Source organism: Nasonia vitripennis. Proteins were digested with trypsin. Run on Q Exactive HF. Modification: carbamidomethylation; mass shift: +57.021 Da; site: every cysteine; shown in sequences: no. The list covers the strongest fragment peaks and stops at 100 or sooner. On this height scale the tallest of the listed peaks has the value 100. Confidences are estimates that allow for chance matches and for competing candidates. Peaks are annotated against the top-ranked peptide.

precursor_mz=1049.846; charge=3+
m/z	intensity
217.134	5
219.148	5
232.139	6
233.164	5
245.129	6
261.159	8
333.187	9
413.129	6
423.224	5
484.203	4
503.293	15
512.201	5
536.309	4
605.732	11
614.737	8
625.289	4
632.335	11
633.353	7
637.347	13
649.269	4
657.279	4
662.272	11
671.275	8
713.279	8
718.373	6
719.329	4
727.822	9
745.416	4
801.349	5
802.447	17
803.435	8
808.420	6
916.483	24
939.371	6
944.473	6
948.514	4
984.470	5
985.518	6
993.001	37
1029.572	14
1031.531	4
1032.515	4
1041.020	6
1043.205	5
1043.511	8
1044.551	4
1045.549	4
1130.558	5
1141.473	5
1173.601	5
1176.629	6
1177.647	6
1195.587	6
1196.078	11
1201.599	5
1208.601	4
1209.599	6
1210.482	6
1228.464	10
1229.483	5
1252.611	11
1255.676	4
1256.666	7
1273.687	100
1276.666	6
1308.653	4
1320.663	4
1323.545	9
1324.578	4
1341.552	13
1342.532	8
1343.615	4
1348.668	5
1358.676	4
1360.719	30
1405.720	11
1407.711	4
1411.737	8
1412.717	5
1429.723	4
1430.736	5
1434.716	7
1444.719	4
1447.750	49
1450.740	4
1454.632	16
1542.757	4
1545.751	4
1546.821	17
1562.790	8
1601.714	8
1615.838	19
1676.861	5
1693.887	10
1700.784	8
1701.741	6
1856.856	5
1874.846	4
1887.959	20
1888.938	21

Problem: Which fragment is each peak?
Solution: y2 at 232.14, y3 at 333.19, y5 at 503.29, y6 at 632.34, y7 at 745.42, y8 at 802.45, y9 at 916.48, y10 at 1029.57, y11 at 1176.63, y12 at 1273.69, y12^2+ at 637.35, y13 at 1360.72, y14 at 1447.75, y15 at 1546.82, y16 at 1693.89, y26^3+ at 944.47, y28^2+ at 1545.75, b6 at 713.28, b8 at 939.37, b11 at 1228.46, b11^2+ at 614.74, b12 at 1341.55, b12^2+ at 671.28, b13 at 1454.63, b13^2+ at 727.82, b14 at 1601.71, b14^2+ at 801.35, b15 at 1700.78, b17 at 1874.85, y12-H2O at 1255.68, y12-NH3 at 1256.67, y14-H2O at 1429.72, y14-NH3 at 1430.74, y16-NH3 at 1676.86, y23-NH3^2+ at 1209.60, b11-H2O^2+ at 605.73, b12-H2O at 1323.55, b12-H2O^2+ at 662.27, int(PF-CO) at 217.13, int(LF-CO) at 233.16, int(PF) at 245.13, int(LF) at 261.16

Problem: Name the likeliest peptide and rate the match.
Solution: GQMVHCPESDSILFVSSPFLNGLEGLTGR 99%